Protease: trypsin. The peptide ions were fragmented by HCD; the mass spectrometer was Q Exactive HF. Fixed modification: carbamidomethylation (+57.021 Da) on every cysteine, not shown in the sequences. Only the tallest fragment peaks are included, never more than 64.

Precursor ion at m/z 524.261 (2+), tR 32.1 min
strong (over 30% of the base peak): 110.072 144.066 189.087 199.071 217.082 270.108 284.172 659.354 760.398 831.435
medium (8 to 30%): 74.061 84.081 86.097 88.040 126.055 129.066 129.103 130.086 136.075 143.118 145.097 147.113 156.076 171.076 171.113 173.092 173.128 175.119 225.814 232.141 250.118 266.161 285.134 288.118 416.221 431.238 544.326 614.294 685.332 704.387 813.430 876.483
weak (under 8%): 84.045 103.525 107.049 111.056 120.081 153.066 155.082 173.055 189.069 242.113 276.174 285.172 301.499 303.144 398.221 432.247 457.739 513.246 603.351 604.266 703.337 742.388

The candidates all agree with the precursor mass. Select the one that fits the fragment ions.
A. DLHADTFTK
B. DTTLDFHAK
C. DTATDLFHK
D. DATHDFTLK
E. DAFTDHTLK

C; DTATDLFHK. Matched b and y fragment ions: 1 for A, 4 for B, 10 for C, 3 for D and 1 for E.

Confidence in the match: very strong, 99%
Annotated peaks: y1+ +K = 147.11, y2+ +H = 284.17, y3+ +F = 431.24, y4+ +L = 544.33, y5+ +D = 659.35, y6+ +T = 760.40, y7+ +A = 831.44, y7++ = 416.22, b2+ +DT = 217.08, b3+ +A = 288.12, y1-H2O+ = 129.10, y1-NH3+ = 130.09, y2-H2O+ = 266.16, y6-H2O+ = 742.39, y7-H2O+ = 813.43, y8-H2O++ = 457.74, b2-H2O+ = 199.07, b3-H2O+ = 270.11, a1+ = 88.04, a2+ = 189.09, int(TA-CO) = 145.10, int(TA-H2O) = 155.08, int(TA) = 173.09, int(FH) = 285.13, int(LFH) = 398.22, int(DLFH) = 513.25, imm(T) = 74.06, imm(K-NH3) = 84.08, imm(L/I) = 86.10, imm(H) = 110.07, imm(F) = 120.08